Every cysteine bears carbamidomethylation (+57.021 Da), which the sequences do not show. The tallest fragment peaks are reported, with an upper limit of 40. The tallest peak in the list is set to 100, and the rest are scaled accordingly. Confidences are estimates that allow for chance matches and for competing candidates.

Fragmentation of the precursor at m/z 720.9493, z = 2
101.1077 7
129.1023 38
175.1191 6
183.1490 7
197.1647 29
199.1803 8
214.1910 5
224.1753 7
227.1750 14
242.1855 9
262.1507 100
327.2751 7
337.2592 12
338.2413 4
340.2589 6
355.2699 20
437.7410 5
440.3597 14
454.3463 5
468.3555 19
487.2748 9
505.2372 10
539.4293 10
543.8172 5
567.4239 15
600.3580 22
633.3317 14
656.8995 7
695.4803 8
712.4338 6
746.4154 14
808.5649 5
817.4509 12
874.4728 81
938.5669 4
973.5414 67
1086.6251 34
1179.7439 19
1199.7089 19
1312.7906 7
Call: KLLIVGALKAGDSR (prob. 0.99)
Modifications: none | Molecular formula: C64H117N19O18 | Calculated monoisotopic mass: 1439.8824 Da | Mass error: +1.1 ppm | Explained intensity: 88% | Organism: Caulobacter vibrioides | Residues the ladder does not order: A10-D12
Interpreted peaks:
y1: 175.12
y2: 262.15
y5: 505.24
y6: 633.33
y7: 746.42
y8: 817.45
y9: 874.47
y9++: 437.74
y10: 973.54
y10++: 487.27
y11: 1086.63
y11++: 543.82
y12: 1199.71
y12++: 600.36
y13: 1312.79
y13++: 656.90
b2: 242.19
b3: 355.27
b4: 468.36
b5: 567.42
b7: 695.48
b8: 808.56
b12: 1179.74
b2-H2O: 224.18
b3-H2O: 337.26
b3-NH3: 338.24
a1: 101.11
a2: 214.19
a3: 327.28
a4: 440.36
a5: 539.43
prec-NH3++: 712.43
int(LL-CO): 199.18
int(LL): 227.18
int(LLI): 340.26

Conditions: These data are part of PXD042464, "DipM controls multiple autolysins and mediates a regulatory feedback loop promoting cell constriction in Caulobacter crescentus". Organism of origin: Caulobacter vibrioides. The sample: strain: NA1000 derivative; material: cells; extract: anti-FLAG co-immunoprecipitation after formaldehyde crosslinking. Digest: trypsin. Acquisition: HCD on Q Exactive Plus.